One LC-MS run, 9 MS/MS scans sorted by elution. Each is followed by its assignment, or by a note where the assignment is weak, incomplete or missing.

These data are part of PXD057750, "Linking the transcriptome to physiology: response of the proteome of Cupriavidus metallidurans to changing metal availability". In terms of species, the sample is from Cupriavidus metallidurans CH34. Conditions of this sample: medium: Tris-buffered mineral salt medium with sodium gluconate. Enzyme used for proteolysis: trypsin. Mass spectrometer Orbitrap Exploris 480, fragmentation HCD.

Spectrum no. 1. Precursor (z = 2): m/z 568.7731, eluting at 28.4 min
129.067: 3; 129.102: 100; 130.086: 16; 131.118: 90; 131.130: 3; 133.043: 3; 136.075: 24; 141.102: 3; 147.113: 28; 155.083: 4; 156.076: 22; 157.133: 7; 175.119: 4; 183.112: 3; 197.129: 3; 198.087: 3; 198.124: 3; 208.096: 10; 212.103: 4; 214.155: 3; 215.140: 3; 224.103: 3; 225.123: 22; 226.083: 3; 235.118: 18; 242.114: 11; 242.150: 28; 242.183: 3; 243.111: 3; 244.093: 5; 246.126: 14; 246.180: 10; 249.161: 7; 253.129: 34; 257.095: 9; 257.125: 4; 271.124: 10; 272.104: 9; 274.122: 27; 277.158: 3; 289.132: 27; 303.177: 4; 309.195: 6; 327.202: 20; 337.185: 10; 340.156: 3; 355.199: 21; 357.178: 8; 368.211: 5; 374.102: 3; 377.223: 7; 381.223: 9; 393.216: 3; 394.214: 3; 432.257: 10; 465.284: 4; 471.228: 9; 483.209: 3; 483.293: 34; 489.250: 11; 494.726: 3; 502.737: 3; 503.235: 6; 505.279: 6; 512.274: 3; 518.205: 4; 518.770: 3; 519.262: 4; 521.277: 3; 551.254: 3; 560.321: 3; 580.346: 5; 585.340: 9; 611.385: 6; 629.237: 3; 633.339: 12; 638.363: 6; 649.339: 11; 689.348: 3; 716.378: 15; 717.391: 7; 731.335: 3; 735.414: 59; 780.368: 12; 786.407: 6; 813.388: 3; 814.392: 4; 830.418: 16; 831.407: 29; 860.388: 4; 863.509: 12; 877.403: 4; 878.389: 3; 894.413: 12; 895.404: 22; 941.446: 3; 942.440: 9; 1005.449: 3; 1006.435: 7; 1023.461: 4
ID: LQN[Deamidated]M[Oxidation]GAQMVK
Match confidence: probable, 95%
Alternatives: LQN[Deamidated]MGAQM[Oxidation]VK [outside chance, 5%]
The site of the modification is ambiguous.
Peak identities (top candidate):
- y1-H2O, 129.102
- y8-CH4SO, 831.407
- b2, 242.150
- y1, 147.113
- y8, 895.404
- b2-NH3, 225.123
- y1-NH3, 130.086
- y7-CH4SO, 716.378
- y7, 780.368
- y6, 633.339
- y2, 246.180
- b3, 357.178
- y3, 377.223
- y9-NH3, 1006.435
- y4, 505.279
- y9, 1023.461
- b3-NH3, 340.156
- a2, 214.155

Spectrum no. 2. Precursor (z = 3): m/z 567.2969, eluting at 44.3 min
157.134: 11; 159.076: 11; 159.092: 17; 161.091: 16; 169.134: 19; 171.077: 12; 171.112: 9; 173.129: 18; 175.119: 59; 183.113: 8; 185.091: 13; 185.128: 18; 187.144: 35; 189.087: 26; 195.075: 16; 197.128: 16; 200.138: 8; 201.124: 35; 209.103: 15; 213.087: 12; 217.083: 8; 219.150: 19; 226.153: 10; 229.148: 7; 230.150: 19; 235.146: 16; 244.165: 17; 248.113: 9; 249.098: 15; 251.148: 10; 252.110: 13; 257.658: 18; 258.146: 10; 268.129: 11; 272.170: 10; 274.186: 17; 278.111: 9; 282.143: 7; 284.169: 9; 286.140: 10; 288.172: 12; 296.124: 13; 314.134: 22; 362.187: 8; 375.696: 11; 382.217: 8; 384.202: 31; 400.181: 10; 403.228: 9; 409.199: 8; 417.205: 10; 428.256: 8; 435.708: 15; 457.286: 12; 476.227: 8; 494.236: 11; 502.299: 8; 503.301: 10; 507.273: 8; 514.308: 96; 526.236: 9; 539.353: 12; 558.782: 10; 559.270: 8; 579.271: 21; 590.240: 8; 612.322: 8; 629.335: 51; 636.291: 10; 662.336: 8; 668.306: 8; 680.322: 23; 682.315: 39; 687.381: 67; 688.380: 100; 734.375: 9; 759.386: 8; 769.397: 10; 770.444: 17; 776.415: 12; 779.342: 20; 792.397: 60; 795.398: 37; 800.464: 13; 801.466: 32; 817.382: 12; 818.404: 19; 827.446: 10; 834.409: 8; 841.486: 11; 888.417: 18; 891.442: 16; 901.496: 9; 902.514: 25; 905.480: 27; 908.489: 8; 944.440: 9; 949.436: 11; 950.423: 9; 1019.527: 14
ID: STIEHNLLYDGPK[Carbamidomethyl]R
Match confidence: favoured, 75%
Alternatives: none of these [outside chance, 25%]
Peak identities:
- y4, 514.308
- y6, 792.397
- y1, 175.119
- y5, 629.335
- b6, 682.315
- b7, 795.398
- y7, 905.480
- b2, 189.087
- y4^2+, 257.658
- a2, 161.091
- b2-H2O, 171.077
- y3, 457.286
- int(IEHN), 494.236
- b8, 908.489
- y3^2+, 229.148

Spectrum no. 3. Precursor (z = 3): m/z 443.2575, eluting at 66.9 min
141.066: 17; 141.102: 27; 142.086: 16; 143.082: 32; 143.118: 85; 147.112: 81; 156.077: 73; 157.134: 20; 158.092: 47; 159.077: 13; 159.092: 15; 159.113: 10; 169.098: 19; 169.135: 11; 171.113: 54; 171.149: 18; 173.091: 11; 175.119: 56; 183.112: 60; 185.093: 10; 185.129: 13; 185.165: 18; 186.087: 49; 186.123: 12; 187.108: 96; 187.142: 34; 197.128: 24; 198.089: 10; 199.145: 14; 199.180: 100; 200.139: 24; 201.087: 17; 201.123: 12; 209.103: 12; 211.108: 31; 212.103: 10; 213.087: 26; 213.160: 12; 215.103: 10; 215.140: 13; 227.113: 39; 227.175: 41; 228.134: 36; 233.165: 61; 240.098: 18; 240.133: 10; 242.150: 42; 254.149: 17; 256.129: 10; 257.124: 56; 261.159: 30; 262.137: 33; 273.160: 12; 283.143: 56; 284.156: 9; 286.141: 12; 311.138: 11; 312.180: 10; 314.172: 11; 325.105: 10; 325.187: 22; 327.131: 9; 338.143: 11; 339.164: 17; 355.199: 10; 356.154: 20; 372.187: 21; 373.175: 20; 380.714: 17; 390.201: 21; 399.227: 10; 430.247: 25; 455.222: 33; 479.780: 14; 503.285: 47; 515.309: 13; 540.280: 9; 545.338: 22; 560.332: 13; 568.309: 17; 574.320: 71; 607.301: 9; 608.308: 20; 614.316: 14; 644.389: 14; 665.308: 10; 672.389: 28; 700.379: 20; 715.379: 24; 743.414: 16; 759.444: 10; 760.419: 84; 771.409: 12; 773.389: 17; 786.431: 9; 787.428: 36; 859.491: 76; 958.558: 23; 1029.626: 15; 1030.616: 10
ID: LNAAVVK[Carboxymethyl]ALQDK
Match confidence: favoured, 75%
Alternatives: none of these [outside chance, 25%]
Peak identities:
- y6, 760.419
- y1, 147.112
- y7, 859.491
- y5, 574.320
- int(NAA), 257.124
- y4, 503.285
- int(AAV), 242.150
- b2, 228.134
- y2, 262.137
- b2-NH3, 211.108
- y7^2+, 430.247
- a2, 200.139
- y8, 958.558
- y3-H2O, 372.187
- y3, 390.201
- y3-NH3, 373.175
- y6^2+, 380.714
- y8^2+, 479.780
- y9^2+, 515.309

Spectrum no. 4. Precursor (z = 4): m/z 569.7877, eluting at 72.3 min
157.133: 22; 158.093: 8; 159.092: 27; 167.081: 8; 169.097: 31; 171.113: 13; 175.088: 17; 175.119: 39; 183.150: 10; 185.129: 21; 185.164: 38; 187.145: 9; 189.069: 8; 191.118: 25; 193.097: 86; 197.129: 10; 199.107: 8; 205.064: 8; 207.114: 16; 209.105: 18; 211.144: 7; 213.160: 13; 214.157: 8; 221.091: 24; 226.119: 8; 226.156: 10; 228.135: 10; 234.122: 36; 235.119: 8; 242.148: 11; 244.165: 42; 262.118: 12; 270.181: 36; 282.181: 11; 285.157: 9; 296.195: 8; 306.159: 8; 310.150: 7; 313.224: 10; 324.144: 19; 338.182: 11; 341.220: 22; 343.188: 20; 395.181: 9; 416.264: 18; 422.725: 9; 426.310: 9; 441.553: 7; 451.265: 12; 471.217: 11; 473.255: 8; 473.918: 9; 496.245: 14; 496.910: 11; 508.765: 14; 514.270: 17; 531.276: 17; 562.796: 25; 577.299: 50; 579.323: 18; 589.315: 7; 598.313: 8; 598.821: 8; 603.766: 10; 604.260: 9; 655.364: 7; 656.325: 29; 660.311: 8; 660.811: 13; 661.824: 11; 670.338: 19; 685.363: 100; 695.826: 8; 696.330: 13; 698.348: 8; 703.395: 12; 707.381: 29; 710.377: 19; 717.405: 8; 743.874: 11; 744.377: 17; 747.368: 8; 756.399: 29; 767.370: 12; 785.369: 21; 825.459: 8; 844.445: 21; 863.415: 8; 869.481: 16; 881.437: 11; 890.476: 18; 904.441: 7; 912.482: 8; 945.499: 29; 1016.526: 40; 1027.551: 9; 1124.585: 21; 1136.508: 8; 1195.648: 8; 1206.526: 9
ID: NFMGAYGVQLAPHGK[Carbamidomethyl]TTMAPK
Match confidence: outside chance, 35%
Alternatives: none of these [favoured, 65%]
Peak identities:
- b16^3+, 577.299
- y2, 244.165
- a2, 234.122
- y10^2+, 562.796
- y10, 1124.585
- y9^3+, 343.188
- y13-NH3^2+, 710.377
- y8, 890.476
- y9^2+, 514.270
- b2, 262.118
- y2-H2O, 226.156
- y9, 1027.551
- y11^2+, 598.313
- y11, 1195.648
- y11-H2O^2+, 589.315

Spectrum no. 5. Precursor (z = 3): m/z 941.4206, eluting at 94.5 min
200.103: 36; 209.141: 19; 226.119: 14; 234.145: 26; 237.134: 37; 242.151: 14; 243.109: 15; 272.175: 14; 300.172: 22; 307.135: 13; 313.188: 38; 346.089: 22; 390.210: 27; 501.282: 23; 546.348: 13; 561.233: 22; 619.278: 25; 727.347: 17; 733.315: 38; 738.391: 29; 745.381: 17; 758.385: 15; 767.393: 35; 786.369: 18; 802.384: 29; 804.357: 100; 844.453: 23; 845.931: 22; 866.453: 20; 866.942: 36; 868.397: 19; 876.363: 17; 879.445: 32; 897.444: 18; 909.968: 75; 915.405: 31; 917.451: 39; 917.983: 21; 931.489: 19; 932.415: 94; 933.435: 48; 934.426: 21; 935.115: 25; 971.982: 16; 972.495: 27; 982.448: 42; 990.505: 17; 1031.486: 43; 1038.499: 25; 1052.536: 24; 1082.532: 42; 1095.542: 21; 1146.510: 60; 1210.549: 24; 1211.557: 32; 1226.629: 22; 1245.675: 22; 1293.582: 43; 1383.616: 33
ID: VHPFNSDANLDN[Deamidated]GFFDVQANNDTNR
Match confidence: favoured, 75%
Alternatives: VHPFNSDANLDNGFFDVQANNDTNR as its M+1 isotope [outside chance, 10%]
The 1 Da shift has two readings: isotope or deamidation.
Peak identities (top candidate):
- y7, 804.357
- y8, 932.415
- y10, 1146.510
- y11, 1293.582
- y9, 1031.486
- b9, 982.448
- y6, 733.315
- b2, 237.134
- b11 13C, 1211.557
- y3, 390.210
- y5, 619.278
- b11, 1210.549
- int(PFNSD), 561.233
- b8, 868.397
- a2, 209.141

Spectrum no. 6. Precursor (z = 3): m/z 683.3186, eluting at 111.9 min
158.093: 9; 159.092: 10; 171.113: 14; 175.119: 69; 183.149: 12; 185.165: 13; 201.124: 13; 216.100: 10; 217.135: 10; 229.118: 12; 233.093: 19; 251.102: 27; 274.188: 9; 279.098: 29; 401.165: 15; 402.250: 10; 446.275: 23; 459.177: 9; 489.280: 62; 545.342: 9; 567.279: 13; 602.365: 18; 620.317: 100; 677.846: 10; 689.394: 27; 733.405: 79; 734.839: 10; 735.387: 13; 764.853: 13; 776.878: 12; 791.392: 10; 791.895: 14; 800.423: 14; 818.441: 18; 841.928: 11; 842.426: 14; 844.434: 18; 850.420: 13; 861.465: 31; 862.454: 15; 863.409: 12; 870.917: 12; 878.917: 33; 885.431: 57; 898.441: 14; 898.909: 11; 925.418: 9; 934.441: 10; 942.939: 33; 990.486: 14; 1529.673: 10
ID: YDSTLDEVLGDESGVTGLR plus a sodium ion in place of a proton (+21.982 Da), site not determined
Match confidence: probable, 90%
Alternatives: none close
Peak identities:
- y1, 175.119
- y17^2+, 885.431
- y18^2+, 942.939
- b2, 279.098
- a2, 251.102
- y7, 689.394
- y4, 446.275
- y8, 818.441
- y6, 602.365
- y15^2+ 13C, 791.895
- y10, 990.486
- y16^2+ 13C, 842.426
- y8-H2O, 800.423
- y16^2+, 841.928
- y14^2+, 734.839
- y18-NH3^2+, 934.441
- y15^2+, 791.392
- y1-NH3, 158.093
- y5, 545.342

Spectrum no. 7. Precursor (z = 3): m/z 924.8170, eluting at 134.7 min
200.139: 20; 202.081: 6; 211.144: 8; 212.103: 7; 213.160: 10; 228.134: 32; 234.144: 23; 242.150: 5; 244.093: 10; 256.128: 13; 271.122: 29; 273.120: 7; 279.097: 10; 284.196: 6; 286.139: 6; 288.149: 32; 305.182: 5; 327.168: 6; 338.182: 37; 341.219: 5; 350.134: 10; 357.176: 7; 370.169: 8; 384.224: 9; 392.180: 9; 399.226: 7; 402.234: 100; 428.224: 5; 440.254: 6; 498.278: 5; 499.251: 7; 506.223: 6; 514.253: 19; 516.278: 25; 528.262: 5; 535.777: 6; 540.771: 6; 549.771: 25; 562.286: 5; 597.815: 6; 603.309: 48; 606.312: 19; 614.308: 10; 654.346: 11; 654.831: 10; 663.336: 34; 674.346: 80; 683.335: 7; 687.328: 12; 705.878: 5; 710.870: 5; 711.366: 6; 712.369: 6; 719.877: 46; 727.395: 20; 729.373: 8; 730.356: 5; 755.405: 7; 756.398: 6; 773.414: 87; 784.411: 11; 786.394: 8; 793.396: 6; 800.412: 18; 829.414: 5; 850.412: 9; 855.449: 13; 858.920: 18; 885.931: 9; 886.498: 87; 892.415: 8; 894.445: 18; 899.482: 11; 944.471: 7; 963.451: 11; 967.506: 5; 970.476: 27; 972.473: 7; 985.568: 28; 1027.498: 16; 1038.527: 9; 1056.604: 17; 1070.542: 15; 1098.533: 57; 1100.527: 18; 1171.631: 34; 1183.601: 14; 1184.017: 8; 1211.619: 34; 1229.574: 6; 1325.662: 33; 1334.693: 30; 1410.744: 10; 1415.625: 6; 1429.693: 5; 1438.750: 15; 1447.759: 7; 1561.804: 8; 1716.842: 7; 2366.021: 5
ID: MRPGTALGADGALNLYDAVLVASNPASK
Match confidence: secure, 99%
Alternatives: none close
Peak identities:
- y4, 402.234
- y9, 886.498
- y8, 773.414
- y7, 674.346
- b12, 1098.533
- y6, 603.309
- b15^2+, 719.877
- b14^2+, 663.336
- y12, 1171.631
- b13, 1211.619
- b14, 1325.662
- int(LN), 228.134
- b2, 288.149
- y13, 1334.693
- b2-NH3, 271.122
- y10, 985.568
- b10, 970.476
- y5, 516.278
- b12^2+, 549.771
- y2, 234.144
- int(LN-CO), 200.139
- b7, 727.395
- b11^2+, 514.253
- b13^2+, 606.312
- b18^2+, 894.445
- b17^2+, 858.920
- y11, 1056.604
- b11, 1027.498
- a12, 1070.542
- b15, 1438.750
- int(PGT), 256.128
- b9, 855.449
- b8, 784.411
- int(YDA), 350.134
- int(GAD), 244.093
- a15, 1410.744
- b6, 614.308
- int(VL), 213.160
- int(YD), 279.097
- int(LYD), 392.180
- b17-NH3^2+, 850.412
- b18-NH3^2+, 885.931
- y4-H2O, 384.224
- int(ASNP), 370.169
- int(NP), 212.103
- int(ASN), 273.120
- b17, 1716.842
- int(DAVL), 399.226
- y5-NH3, 499.251
- int(LGAD), 357.176
- y8-H2O, 755.405
- int(SN), 202.081
- int(NLYD), 506.223
- b15-NH3^2+, 711.366
- int(PGTA), 327.168
- b12-H2O^2+, 540.771
- int(DAV), 286.139
- int(AVL), 284.196
- int(LNL), 341.219
- b15-H2O^2+, 710.870
- int(ALG), 242.150
- y3, 305.182

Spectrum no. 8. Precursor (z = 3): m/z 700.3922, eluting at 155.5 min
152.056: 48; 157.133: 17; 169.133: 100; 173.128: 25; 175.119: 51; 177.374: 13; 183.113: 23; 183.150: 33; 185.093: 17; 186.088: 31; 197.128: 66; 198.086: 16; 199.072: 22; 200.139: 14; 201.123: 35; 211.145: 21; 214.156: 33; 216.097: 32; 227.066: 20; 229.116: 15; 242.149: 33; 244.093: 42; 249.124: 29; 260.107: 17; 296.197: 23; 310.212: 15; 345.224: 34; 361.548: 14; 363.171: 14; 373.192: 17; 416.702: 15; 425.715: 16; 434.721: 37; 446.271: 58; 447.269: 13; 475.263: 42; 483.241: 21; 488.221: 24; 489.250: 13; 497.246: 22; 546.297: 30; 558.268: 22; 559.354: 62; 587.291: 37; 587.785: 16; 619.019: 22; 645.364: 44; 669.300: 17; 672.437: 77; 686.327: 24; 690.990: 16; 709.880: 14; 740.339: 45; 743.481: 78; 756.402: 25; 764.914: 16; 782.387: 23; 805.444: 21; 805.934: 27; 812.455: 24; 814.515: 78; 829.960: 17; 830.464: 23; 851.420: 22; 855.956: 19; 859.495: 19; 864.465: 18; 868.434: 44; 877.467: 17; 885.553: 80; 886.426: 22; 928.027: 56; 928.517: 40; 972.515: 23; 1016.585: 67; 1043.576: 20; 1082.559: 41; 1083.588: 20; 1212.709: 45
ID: QIMQGQISPVMAAAILTGLR as its M+1 isotope
Match confidence: secure, 99%
Alternatives: none close
Peak identities:
- y9, 885.553
- y7, 743.481
- y8, 814.515
- y6, 672.437
- y10, 1016.585
- y5, 559.354
- y4, 446.271
- y1, 175.119
- y12, 1212.709
- b8-H2O, 868.434
- b10, 1082.559
- y3, 345.224
- a2, 214.156
- b2, 242.149
- b6, 686.327
- b7-NH3, 782.387
- b5, 558.268
- b4-H2O, 483.241
- b6-NH3, 669.300
- b3, 373.192

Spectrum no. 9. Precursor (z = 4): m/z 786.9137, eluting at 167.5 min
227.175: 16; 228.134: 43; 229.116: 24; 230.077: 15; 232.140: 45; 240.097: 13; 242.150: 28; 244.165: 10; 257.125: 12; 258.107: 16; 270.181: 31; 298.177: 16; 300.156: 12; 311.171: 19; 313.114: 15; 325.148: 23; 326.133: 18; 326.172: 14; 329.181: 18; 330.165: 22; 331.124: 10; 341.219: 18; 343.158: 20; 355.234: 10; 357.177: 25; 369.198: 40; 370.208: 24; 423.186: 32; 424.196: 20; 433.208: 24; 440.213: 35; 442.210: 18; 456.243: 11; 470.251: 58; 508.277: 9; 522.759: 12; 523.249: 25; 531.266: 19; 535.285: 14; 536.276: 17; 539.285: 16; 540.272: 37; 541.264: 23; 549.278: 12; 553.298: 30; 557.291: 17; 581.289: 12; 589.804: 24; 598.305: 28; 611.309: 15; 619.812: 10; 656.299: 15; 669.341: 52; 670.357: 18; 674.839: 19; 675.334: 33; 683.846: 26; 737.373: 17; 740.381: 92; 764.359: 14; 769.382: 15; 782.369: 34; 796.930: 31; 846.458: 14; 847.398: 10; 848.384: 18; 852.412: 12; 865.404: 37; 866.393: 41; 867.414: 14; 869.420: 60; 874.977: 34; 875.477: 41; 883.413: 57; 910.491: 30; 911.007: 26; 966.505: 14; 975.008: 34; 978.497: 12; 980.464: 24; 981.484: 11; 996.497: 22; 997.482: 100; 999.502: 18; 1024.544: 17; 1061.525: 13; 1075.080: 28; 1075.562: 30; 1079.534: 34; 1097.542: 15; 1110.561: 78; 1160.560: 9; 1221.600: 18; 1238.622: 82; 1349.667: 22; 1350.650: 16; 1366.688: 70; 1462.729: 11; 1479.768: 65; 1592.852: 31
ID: QVDPLNN[Deamidated]TITVEAGVILQQLQEAAQTHGR
Match confidence: favoured, 65%
Alternatives: QVDPLN[Deamidated]NTITVEAGVILQQLQEAAQTHGR [outside chance, 30%]
The site of the modification is ambiguous.
Peak identities (top candidate):
- y9, 997.482
- y7, 740.381
- y11, 1238.622
- y10, 1110.561
- y12, 1366.688
- y13, 1479.768
- y8, 869.420
- y4, 470.251
- b8, 883.413
- y6, 669.341
- y2, 232.140
- b2, 228.134
- b8-NH3, 866.393
- y16^2+ 13C, 875.477
- y3, 369.198
- b8-H2O, 865.404
- b4, 440.213
- y18^2+, 975.008
- b10-H2O, 1079.534
- y16^2+, 874.977
- b7, 782.369
- y12-NH3^2+, 675.334
- b4-NH3, 423.186
- y14^2+, 796.930
- int(GVI), 270.181
- y14, 1592.852
- b5, 553.298
- y17^2+, 910.491
- y5, 598.305
- y20^2+, 1075.080
- int(LQ), 242.150
- y12^2+, 683.846
- int(VEAG), 357.177
- int(VE), 229.116
- y9-NH3, 980.464
- int(LQQ), 370.208
- int(PLNN[Deamidated]T), 541.264
- b3-H2O, 325.148
- y12-NH3, 1349.667
- int(N[Deamidated]TI), 330.165
- b9, 996.497
- int(QTHG), 424.196
- b3, 343.158
- y12-H2O^2+, 674.839
- y11-NH3, 1221.600
- int(AGVI), 341.219
- b3-NH3, 326.133
- y19^2+, 1024.544
- b5-NH3, 536.276
- int(IL), 227.175
- int(QE), 258.107
- int(NN[Deamidated]), 230.077
- int(NN[Deamidated]T-H2O), 313.114
- y11-NH3^2+, 611.309
- b10, 1097.542
- y15^2+, 846.458
- y18-NH3^2+, 966.505
- y6-H2O^2+, 326.172
- b5-H2O, 535.285
- b7-H2O, 764.359
- int(QE-H2O), 240.097
- int(VEA), 300.156
- b9-H2O, 978.497
- int(QQ), 257.125
- y13-NH3, 1462.729
- int(NN[Deamidated]T), 331.124
- y11^2+, 619.812
- int(ILQ), 355.234